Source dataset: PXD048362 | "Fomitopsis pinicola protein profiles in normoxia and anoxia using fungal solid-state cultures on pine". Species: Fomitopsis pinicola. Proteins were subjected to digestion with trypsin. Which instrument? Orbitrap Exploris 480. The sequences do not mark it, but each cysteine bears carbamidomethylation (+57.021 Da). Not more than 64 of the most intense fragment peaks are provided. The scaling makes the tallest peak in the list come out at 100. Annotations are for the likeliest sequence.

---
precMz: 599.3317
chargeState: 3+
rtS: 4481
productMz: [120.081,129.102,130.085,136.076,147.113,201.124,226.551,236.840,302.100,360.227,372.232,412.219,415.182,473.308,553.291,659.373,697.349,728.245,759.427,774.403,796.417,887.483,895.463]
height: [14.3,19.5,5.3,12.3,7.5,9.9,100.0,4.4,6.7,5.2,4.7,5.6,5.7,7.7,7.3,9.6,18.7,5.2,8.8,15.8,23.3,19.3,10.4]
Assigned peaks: 147.113 [y(1)], 360.227 [y(3)], 473.308 [y(4)], 659.373 [y(6)], 774.403 [y(7)], 887.483 [y(8)], 697.349 [b(6)], 796.417 [b(7)], 129.102 [y(1)-H2O], 130.085 [y(1)-NH3], 201.124 [a(2)], 302.100 [int(DAD)], 415.182 [int(LDAD)]
Best hit: DLKPENVLLDADLNVK, near certain, 99%
Molecular formula: C79H134N20O27; Calculated mass: 1794.9727 Da; Precursor mass error: +0.3 ppm; Share of listed intensity explained: 47%; Backbone bonds with an ion: 8 of 15; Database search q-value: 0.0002; Stretches of unproven order: D1-N6, A11-D12, N14-V15